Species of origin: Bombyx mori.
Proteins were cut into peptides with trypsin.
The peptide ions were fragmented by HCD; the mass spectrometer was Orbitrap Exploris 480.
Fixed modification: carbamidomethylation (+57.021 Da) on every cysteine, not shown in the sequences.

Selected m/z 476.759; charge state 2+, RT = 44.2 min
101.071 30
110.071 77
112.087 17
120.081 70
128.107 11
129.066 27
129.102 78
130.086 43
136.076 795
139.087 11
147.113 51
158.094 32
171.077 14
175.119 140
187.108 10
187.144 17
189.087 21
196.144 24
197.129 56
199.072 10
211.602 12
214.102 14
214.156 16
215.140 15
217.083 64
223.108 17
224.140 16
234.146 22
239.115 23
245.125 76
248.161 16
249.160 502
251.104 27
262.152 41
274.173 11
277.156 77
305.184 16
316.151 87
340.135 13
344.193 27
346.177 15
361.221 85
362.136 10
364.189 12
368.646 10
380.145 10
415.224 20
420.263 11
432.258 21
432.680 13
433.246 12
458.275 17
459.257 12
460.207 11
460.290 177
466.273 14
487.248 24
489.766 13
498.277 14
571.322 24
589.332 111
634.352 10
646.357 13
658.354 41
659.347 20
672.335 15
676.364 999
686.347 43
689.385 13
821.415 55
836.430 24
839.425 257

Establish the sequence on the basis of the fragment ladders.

Precursor neutral mass is 951.503 Da (m/z 476.759, charge state 2+).

From a start of water plus a proton (19.018), the y ions read from the C-terminal end:
y1 175.119: +156.101 = R
y2 262.152: +87.033 = S
y3 361.221: +99.069 = V
y4 460.290: +99.069 = V
y5 589.332: +129.042 = E
y6 676.364: +87.032 = S
y7 839.425: +163.061 = Y
How far from the last y ion to MH+? 113.09 = L/I

We read the b series from the N-terminus, starting from a proton (1.007):
b2 277.156: +276.149 = a gap consistent with L/I + Y
b3 364.189: +87.033 = S

Match = LYSEVVSR, mass (calc.) = 951.503 Da. Caveat: nothing in these steps tells L from I.

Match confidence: confident
Marked peaks: 112.087 -> immonium R-NH3, 136.076 -> immonium Y, 158.094 -> y1-NH3+, 175.119 -> y1+, 187.108 -> internal VS, 189.087 -> internal SE-CO, 199.072 -> internal SE-H2O, 217.083 -> internal SE, 223.108 -> internal YS-CO, 245.125 -> y2-NH3+, 249.160 -> a2+, 251.104 -> internal YS, 262.152 -> y2+, 277.156 -> b2+, 316.151 -> internal SEV, 344.193 -> y3-NH3+, 346.177 -> b3-H2O+, 361.221 -> y3+, 362.136 -> internal YSE-H2O, 364.189 -> b3+, 380.145 -> internal YSE, 415.224 -> internal SEVV, 460.290 -> y4+, 571.322 -> y5-H2O+, 589.332 -> y5+, 658.354 -> y6-H2O+, 676.364 -> y6+, 821.415 -> y7-H2O+, 839.425 -> y7+